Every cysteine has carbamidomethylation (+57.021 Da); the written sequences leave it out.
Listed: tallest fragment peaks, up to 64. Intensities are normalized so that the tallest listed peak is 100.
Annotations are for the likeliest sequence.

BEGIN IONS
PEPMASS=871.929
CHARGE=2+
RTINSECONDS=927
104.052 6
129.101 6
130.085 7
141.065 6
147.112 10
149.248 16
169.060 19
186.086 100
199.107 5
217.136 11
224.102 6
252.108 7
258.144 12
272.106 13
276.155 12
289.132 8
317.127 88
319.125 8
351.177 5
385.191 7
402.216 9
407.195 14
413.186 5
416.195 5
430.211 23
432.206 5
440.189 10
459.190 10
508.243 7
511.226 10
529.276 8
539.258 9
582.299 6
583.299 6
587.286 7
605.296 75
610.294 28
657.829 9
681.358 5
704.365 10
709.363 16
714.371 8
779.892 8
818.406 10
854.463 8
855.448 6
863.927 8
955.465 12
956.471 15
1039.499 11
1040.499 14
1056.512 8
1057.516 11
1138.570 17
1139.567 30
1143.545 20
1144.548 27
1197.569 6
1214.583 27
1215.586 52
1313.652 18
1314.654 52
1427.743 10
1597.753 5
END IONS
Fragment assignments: b2 at 186.086, b3 at 317.127, y5 at 605.296, y11 at 1214.583, y10 M+1 at 1144.548, b4 at 430.211, y10 at 1143.545, b2-NH3 at 169.060, y12 at 1313.652, b11 at 1138.570, y3 at 407.195, y2 at 276.155, y8 at 955.465, y2-H2O at 258.144, b10 at 1039.499, y9 M+1 at 1057.516, y1 at 147.112, internal-STHN at 440.189, y7 at 818.406, y6 at 704.365, internal-PTME at 459.190, a4 at 402.216, y9 at 1056.512, b5 at 529.276, a3 at 289.132, y5-H2O at 587.286, y1-NH3 at 130.085, internal-HN at 252.108, y4 at 508.243, immonium M at 104.052, y1-H2O at 129.101, internal-HNV at 351.177, internal-PT at 199.107, b4-NH3 at 413.186
Hits: {"ANMIVASTHNVPTMEK": "confident"}
Modifications: none
Elemental formula: C73H123N21O24S2
Theoretical neutral mass: 1741.8491 Da
Explained intensity: 62%
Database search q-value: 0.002
Neutral mass: 1741.843 Da
Order not shown by the fragments: A1-N2

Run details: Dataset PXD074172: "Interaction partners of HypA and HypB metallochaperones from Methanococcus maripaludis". The sample was obtained from Methanococcus maripaludis. Recorded for this sample: material: Strep-Tactin affinity-purified protein complexes. The proteins had been digested by trypsin. Spectrometer: Orbitrap Fusion Lumos.